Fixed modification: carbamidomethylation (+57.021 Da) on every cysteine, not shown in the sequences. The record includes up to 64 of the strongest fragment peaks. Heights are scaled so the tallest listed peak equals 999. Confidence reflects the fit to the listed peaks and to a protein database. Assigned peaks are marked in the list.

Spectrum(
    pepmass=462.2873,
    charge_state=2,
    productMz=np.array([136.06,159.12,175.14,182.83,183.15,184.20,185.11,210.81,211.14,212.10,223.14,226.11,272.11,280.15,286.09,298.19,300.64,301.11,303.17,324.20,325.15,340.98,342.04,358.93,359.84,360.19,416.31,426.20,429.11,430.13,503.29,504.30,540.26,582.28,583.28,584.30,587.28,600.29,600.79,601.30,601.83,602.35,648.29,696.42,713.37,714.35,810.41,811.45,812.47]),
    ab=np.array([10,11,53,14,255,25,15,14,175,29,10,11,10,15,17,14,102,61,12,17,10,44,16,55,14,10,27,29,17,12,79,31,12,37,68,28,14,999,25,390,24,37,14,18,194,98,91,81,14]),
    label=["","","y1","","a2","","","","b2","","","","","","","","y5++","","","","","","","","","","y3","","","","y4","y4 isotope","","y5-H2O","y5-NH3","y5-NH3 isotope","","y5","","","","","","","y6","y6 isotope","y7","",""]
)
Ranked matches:
1) LPLPSLQR - very strong
Modified residues: none | Elemental formula: C42H74N12O11 | Error: +0.0 ppm | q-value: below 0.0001 | Precursor neutral mass: 922.560 Da | Stretches of unproven order: L6-Q7

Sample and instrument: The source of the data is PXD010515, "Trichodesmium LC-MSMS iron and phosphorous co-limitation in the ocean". Organism(s): Trichodesmium erythraeum IMS101. Conditions of this sample: strain: IMS101. Digestion: trypsin. These spectra were measured on Orbitrap Fusion. Fragment m/z values are accurate only to about 0.5.